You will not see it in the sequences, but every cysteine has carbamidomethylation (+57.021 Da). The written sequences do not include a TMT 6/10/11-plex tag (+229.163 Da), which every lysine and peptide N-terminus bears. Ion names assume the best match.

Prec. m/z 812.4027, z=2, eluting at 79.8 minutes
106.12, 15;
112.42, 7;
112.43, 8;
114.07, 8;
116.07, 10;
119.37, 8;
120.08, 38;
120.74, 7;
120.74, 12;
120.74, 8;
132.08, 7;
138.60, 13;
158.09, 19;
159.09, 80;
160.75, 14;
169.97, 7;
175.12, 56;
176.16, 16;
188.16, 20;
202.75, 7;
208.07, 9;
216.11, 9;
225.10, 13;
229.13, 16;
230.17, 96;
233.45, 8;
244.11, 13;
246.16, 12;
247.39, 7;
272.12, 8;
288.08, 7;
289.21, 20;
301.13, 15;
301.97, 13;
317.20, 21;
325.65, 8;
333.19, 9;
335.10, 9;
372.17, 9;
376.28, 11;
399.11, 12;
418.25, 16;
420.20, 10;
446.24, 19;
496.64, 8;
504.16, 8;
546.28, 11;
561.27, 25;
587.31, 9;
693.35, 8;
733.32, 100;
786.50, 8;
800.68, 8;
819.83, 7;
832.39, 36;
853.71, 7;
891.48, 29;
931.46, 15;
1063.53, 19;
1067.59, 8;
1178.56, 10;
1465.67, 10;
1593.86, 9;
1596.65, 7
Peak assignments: {"b_5": 733.32, "whole tag": 230.17, "imm(W)": 159.09, "y_1": 175.12, "imm(F)": 120.08, "b_6": 832.39, "y_8": 891.48, "b_3": 561.27, "b_1": 317.20, "a_1": 289.21, "y_1-NH3": 158.09, "y_10": 1063.53, "b_2": 446.24, "y_2-NH3": 229.13, "a_2": 418.25, "b_7": 931.46, "GGW internal": 301.13, "GW internal": 244.11, "y_2": 246.16, "y_5": 546.28, "y_11": 1178.56, "GW-CO internal": 216.11, "GGWA internal": 372.17, "y_6": 693.35, "GDV internal": 272.12, "DGD internal": 288.08}
Candidates:
1. SEDGDVVFGGWAR (very high)
Share of listed intensity explained: 66%; Protein match: RNA helicase aquarius (salsa, Q7KSN8); Protein's organism: Drosophila melanogaster; Measured neutral mass: 1622.791 Da; Residues whose order the peaks leave open: G4-D5, G9-W11

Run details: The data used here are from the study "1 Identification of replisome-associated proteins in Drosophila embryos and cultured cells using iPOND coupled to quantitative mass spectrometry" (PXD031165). Species of origin: Drosophila melanogaster. iPOND (isolation of proteins on nascent DNA) coupled to TMT quantitative proteomics was used to identify replication fork-associated proteins in post-MZT Drosophila embryos and cultured S2 cells. EdU pulse-labelled samples were compared with thymidine chase controls across biological replicates multiplexed in one TMT experiment per system. Recorded for this sample: material: whole embryos; time: 3-5 h after egg laying (post-MZT); extract: iPOND streptavidin pull-down of EdU-labelled nascent chromatin; multiplexed conditions: EdU pulse and thymidine chase replicates. Cleaved with trypsin. These are HCD spectra.